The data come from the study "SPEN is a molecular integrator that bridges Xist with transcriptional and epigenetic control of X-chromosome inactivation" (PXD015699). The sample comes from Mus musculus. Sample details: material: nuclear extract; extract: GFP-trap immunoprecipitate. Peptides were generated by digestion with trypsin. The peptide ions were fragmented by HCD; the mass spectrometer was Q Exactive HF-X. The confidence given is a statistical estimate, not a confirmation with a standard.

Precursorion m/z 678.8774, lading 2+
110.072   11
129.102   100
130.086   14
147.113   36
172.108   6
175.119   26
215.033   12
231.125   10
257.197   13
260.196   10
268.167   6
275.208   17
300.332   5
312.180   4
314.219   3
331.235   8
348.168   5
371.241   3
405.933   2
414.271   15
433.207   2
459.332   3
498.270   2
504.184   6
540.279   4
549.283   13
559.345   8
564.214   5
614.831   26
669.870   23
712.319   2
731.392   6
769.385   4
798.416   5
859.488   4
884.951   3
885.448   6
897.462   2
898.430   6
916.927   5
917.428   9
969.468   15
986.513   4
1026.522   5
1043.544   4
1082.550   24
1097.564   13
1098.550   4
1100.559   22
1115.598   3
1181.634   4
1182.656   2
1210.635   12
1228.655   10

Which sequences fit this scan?
KKGGPSAGDVEAIK
Confidence: 99%

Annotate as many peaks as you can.
129.10 y1-H2O+, 147.11 y1+, 614.83 y13++, 1082.55 y12-H2O+, 669.87 precursor-H2O++, 1100.56 y12+, 130.09 y1-NH3+, 1097.56 b12+, 257.20 b2+, 549.28 b12++, 1210.64 b13+, 260.20 y2+, 1228.66 y13+, 331.24 y3+, 559.35 y5+, 731.39 y7+, 798.42 b9+, 1026.52 b11+, 1043.54 y11+, 986.51 y10+, 540.28 b12-H2O++, 314.22 b3+, 371.24 b4+, 1182.66 a13+

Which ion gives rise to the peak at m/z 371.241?
That peak, m/z 371.241, is b4+: the first 4 residues (KKGG), charge 1+.

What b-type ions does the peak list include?
b2, b3, b4, b9, b11, b12 and b13.

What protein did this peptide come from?
U2 small nuclear ribonucleoprotein A' (Snrpa1, P57784), residues 192 to 205.

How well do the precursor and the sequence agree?
Error -0.5 ppm vs. calculated m/z 678.8777.